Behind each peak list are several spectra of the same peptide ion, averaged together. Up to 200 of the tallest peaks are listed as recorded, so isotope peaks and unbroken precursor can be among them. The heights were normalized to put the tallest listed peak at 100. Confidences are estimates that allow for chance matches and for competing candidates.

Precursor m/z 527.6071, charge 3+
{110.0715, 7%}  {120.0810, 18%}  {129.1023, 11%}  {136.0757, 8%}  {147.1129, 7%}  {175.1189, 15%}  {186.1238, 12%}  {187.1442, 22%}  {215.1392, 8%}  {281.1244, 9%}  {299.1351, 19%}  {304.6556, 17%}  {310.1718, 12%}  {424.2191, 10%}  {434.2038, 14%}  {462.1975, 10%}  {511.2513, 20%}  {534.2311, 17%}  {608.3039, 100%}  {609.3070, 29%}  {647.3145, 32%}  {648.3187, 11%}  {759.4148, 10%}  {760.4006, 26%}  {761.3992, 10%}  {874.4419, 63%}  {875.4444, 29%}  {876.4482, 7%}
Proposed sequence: DFRDLLNVPSNYK (99%)
Mods: none; Monoisotopic mass: 1579.7995 Da; Intensity explained: 82%; Protein match: Phosphoserine aminotransferase (serC, P23721); Residues: 56-68
Fragment assignments: 608.30 (y5), 874.44 (b7), 647.31 (b5), 875.44 (b7 isotope), 609.31 (y5 isotope), 760.40 (b6), 511.25 (y4), 299.14 (internal PSN), 120.08 (immonium F), 304.66 (y5^2), 534.23 (b4), 129.10 (y1-18), 648.32 (b5 isotope), 424.22 (y3), 462.20 (internal PSNY), 761.40 (b6 isotope), 281.12 (internal PSN-18), 136.08 (immonium Y), 876.45 (b7 2nd isotope), 147.11 (y1)

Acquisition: In terms of species, the sample is from Escherichia coli. Which fragmentation method? HCD.